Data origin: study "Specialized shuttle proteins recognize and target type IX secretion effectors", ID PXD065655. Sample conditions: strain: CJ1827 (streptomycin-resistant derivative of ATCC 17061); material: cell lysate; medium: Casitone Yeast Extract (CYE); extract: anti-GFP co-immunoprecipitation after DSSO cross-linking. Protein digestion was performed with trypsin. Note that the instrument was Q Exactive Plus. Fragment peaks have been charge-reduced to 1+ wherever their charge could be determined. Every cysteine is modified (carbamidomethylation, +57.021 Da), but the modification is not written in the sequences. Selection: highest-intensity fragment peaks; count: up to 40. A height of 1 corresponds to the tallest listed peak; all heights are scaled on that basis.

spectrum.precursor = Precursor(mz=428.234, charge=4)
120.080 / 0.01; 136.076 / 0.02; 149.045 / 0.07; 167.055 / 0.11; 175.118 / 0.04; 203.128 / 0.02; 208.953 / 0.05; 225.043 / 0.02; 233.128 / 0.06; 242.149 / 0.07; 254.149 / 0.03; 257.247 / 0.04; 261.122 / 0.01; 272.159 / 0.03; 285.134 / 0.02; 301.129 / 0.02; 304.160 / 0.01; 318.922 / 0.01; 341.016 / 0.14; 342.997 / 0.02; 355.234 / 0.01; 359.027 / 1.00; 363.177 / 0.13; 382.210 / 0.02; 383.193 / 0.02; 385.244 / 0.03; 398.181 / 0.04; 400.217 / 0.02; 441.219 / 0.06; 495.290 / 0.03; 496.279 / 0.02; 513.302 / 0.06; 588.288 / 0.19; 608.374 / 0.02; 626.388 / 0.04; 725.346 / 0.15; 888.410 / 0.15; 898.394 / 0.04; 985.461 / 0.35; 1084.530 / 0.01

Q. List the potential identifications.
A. {"IQISALVPYHFHER": 0.99}

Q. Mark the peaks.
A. imm F (120.080); imm Y (136.076); y1 (175.118); int. PY-CO (233.128); b2 (242.149); int. ISA-H2O (254.149); int. PY (261.122); int. ISA (272.159); int. HF (285.134); int. YH (301.129); y2 (304.160); b3 (355.234); y5(2+) (363.177); int. ISAL (385.244); int. PYH (398.181); int. QISA (400.217); y3 (441.219); b5-H2O (495.290); b5-NH3 (496.279); b5 (513.302); y4 (588.288); b6-H2O (608.374); b6 (626.388); y5 (725.346); y6 (888.410); y7 (985.461); y8 (1084.530)

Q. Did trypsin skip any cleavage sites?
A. Missed cleavages: none.

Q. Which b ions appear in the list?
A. b2, b3, b5 and b6.